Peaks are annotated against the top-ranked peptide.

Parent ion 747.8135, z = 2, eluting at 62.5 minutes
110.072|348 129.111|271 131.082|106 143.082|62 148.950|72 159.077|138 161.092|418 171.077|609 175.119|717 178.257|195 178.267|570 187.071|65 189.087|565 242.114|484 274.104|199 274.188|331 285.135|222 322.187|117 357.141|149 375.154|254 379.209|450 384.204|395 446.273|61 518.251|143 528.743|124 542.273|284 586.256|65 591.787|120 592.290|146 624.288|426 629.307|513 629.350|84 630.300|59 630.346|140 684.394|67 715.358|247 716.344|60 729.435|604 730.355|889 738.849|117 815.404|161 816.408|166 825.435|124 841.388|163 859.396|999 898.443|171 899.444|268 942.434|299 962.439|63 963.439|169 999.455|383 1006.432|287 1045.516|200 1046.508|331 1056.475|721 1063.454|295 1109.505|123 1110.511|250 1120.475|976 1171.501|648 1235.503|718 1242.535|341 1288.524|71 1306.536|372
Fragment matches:
175.119  y(1) +R
322.187  y(2) +F
379.209  y(3) +G
542.273  y(4) +Y
629.307  y(5) +S
730.355  y(6) +T
859.396  y(7) +E
1006.432  y(8) +M[+15.9949]
1063.454  y(9) +G
1120.475  y(10) +G
1235.503  y(11) +D
1306.536  y(12) +A
189.087  b(2) +TS
375.154  b(4) +AD
841.388  y(7)-H2O
942.434  y(8)-CH4SO
999.455  y(9)-CH4SO
1056.475  y(10)-CH4SO
1171.501  y(11)-CH4SO
1242.535  y(12)-CH4SO
1288.524  y(12)-H2O
171.077  b(2)-H2O
242.114  b(3)-H2O
357.141  b(4)-H2O
161.092  a(2)
131.082  internal SA-CO
159.077  internal SA
187.071  internal AD
274.104  internal SAD
Peptide call: TSADGGM[+15.9949]ETSYGFR, 0.99
Mods: oxidation on M7
Elemental formula: C61H91N17O25S
Mass error: +2.1 ppm
Matched intensity: 64%
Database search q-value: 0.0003
Protein: Ubiquinone/menaquinone biosynthesis C-methyltransferase UbiE (ubiE, Q2KDB0)
Taxon: Rhizobium etli
Precursor neutral mass: 1493.612 Da

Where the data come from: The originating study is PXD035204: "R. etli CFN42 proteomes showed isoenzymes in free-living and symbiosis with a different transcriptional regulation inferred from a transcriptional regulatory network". Taxon: Rhizobium etli CFN 42. Cells lysed in urea/CHAPS, reduced, alkylated with IAA, ethanol-precipitated, lysines chemically acetylated, trypsin-digested, SDC removed; nano-LC-MS/MS on Orbitrap, MaxQuant label-free identification. Conditions of this sample: strain: CFN42; material: free-living cells; setting: free-living culture; time: 6 h growth; medium: minimal medium with ammonium chloride and succinate. The sample was digested using trypsin. Measured on LTQ (HCD).